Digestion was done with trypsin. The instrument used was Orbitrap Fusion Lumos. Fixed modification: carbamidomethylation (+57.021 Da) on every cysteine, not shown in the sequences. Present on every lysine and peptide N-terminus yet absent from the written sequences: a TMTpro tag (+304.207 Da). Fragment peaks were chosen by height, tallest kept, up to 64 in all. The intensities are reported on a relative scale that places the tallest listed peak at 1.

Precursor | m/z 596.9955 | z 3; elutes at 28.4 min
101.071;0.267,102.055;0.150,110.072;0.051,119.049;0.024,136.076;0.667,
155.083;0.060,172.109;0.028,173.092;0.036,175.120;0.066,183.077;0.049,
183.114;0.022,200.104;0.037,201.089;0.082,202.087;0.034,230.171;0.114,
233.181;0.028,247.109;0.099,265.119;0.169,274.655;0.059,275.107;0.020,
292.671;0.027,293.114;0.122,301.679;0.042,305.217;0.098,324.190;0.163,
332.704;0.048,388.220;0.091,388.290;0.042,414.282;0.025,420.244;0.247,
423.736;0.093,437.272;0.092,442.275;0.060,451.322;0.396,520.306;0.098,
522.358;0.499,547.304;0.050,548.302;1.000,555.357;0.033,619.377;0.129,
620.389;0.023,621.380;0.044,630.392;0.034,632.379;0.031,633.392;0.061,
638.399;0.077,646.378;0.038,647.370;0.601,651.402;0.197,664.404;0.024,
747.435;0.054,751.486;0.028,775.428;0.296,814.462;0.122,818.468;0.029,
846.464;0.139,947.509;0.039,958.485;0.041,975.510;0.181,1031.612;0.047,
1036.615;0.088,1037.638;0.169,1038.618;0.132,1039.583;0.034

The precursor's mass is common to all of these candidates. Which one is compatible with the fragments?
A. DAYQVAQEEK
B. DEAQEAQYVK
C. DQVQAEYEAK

The peptide is DQVQAEYEAK (C). Count of matched b and y ions: 2 for A, 2 for B and 10 for C.

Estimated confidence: 99%
Fragment matches: 101.071 = imm(Q) | 102.055 = imm(E) | 136.076 = imm(Y) | 172.109 = int. QA-CO | 173.092 = int. AE-CO | 183.077 = int. AE-H2O | 200.104 = int. QA | 201.089 = int. AE | 265.119 = int. EY-CO | 293.114 = int. EY | 305.217 = tag ion | 420.244 = b1 | 451.322 = y1 | 520.306 = a2 | 522.358 = y2 | 548.302 = b2 | 619.377 = a3 | 633.392 = y3-H2O | 647.370 = b3 | 651.402 = y3 | 747.435 = a4 | 775.428 = b4 | 814.462 = y4 | 818.468 = a5 | 846.464 = b5 | 947.509 = a6 | 958.485 = b6-NH3 | 975.510 = b6